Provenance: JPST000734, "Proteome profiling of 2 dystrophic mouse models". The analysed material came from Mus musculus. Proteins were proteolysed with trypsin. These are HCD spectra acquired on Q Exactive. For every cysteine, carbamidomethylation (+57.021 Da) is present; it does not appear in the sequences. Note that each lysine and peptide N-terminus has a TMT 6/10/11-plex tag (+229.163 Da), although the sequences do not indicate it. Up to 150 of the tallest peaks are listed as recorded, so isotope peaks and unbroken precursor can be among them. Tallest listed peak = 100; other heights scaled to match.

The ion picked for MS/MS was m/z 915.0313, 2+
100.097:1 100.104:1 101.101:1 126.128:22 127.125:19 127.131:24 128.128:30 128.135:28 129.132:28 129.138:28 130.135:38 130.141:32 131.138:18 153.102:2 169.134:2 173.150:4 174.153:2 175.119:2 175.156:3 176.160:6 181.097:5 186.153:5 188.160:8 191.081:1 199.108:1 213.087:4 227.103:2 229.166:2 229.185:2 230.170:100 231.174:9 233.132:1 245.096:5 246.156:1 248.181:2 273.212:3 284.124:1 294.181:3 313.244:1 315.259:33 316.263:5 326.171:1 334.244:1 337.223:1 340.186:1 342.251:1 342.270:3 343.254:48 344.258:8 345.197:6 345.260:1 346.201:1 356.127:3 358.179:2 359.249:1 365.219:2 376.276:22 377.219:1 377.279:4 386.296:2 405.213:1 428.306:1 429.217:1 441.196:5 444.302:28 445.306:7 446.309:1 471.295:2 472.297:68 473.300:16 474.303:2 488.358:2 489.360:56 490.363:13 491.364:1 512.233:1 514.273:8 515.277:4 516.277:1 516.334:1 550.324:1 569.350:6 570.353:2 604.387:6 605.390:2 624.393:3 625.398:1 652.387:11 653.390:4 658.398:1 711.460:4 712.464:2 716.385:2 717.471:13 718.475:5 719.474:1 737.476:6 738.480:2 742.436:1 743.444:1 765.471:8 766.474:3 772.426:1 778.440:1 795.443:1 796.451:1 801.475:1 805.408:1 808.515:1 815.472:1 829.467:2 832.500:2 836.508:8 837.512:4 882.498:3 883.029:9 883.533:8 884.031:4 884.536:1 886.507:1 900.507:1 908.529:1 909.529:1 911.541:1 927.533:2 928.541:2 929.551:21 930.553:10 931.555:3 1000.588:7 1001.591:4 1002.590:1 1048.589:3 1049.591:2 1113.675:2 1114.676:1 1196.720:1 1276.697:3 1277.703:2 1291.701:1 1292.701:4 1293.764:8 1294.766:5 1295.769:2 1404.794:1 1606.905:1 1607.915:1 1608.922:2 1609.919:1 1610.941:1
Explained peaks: y(1) +K at 376.276 | y(2) +L at 489.360 | y(3) +D at 604.387 | y(4) +L at 717.471 | y(5) +D at 832.500 | y(6) +P at 929.551 | y(7) +A at 1000.588 | y(8) +I at 1113.675 | b(1) +L at 343.254 | b(2) +E at 472.297 | b(3) +P at 569.350 | b(4) +M[+15.9949] at 716.385 | b(5) +I at 829.467 | b(6) +A at 900.507 | y(1)-NH3 at 359.249 | y(5)-NH3 at 815.472 | y(6)-H2O at 911.541 | y(10)-CH4SO at 1293.764 | b(4)-CH4SO at 652.387 | b(5)-CH4SO at 765.471 | b(6)-CH4SO at 836.508 | b(6)-H2O at 882.498 | b(8)-CH4SO at 1048.589 | b(10)-CH4SO at 1276.697 | a(1) at 315.259 | a(2) at 444.302 | a(5) at 801.475 | precursor-CH4SO++ at 883.029 | internal-EP-CO at 199.108 | internal-PD at 213.087 | internal-EP at 227.103 | internal-PM[+15.9949] at 245.096 | internal-APD at 284.124 | internal-PDL at 326.171 | internal-PM[+15.9949]I at 358.179 | internal-PM[+15.9949]IA at 429.217 | internal-PDLD at 441.196 | tag ion at 230.170 | tag reporter at 126.128 | tag reporter at 127.125 | tag reporter at 127.131 | tag reporter at 128.128 | tag reporter at 128.135 | tag reporter at 129.132 | tag reporter at 129.138 | tag reporter at 130.135 | tag reporter at 130.141 | tag reporter at 131.138 | tag ion isotope at 231.174 | a(1) isotope at 316.263 | b(1) isotope at 344.258 | b(1) 2nd isotope at 345.260 | y(1) isotope at 377.279 | a(2) isotope at 445.306 | a(2) 2nd isotope at 446.309 | b(2) isotope at 473.300 | b(2) 2nd isotope at 474.303 | y(2) isotope at 490.363 | y(2) 2nd isotope at 491.364 | b(3) isotope at 570.353 | y(3) isotope at 605.390 | b(4)-CH4SO isotope at 653.390 | y(4) isotope at 718.475 | y(4) 2nd isotope at 719.474 | b(5)-CH4SO isotope at 766.474 | b(6)-CH4SO isotope at 837.512 | precursor-CH4SO++ isotope at 883.533 | precursor-CH4SO++ 2nd isotope at 884.031 | precursor-CH4SO++ 3rd isotope at 884.536 | y(6) isotope at 930.553 | y(6) 2nd isotope at 931.555 | y(7) isotope at 1001.591 | y(7) 2nd isotope at 1002.590 | b(8)-CH4SO isotope at 1049.591 | y(8) isotope at 1114.676 | b(10)-CH4SO isotope at 1277.703 | y(10)-CH4SO isotope at 1294.766 | y(10)-CH4SO 2nd isotope at 1295.769
Proposed sequence: LEPM[+15.9949]IAPDLDLK
Confidence: 0.99
Modified residues: oxidation on M4 | Formula: C77[13C]8H143N15[15N]2O24S | Share of listed intensity explained: 86% | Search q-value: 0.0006 | From protein: SEC23-interacting protein (Sec23ip, Q6NZC7)